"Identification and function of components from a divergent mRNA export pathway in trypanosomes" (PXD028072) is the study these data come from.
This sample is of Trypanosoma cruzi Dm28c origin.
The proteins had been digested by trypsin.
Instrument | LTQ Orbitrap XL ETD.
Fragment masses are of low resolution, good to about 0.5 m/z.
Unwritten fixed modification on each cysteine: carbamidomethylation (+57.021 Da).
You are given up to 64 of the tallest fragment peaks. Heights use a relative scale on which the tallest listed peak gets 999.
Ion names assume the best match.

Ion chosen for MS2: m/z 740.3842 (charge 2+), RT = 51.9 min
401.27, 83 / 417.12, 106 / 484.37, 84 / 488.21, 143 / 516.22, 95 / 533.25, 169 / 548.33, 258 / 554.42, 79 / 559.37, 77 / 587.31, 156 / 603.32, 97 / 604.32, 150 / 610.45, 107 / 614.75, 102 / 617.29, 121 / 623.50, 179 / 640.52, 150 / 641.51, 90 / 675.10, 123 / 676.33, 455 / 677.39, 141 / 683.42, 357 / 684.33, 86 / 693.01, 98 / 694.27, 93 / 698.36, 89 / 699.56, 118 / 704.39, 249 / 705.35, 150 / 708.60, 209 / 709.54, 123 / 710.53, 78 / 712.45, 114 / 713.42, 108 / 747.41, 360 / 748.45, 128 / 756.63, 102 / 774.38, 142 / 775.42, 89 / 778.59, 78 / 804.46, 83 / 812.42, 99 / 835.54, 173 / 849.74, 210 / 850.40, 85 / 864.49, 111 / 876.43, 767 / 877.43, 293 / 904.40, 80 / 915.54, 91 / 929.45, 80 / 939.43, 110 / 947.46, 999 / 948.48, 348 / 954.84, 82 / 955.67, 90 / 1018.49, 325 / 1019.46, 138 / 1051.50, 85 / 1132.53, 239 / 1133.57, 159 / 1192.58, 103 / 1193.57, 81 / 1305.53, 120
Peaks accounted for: 401.27 = y3+, 548.33 = y4+, 676.33 = y5+, 747.41 = y6+, 876.43 = y7+, 947.46 = y8+, 1018.49 = y9+, 1132.53 = y10+, 623.50 = y11++, 533.25 = b5+, 604.32 = b6+, 804.46 = b8+, 1192.58 = b11+, 1305.53 = b12+, 929.45 = y8-H2O+, 516.22 = b5-NH3+, 587.31 = b6-NH3+, 904.40 = a9+, 1051.50 = a10+, 677.39 = y5+ isotope, 748.45 = y6+ isotope, 877.43 = y7+ isotope, 948.48 = y8+ isotope, 1019.46 = y9+ isotope, 1133.57 = y10+ isotope, 1193.57 = b11+ isotope
Peptide candidates: {"YALNAAEAQM(ox)ILR": 0.99}
Formula: C64H106N18O20S; Precursor error: -0.9 ppm; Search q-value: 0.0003; Protein match: 40S ribosomal protein S4 (rpS4-3, O62594); Observed mass: 1478.754 Da; Order taken from the database: Y1-A2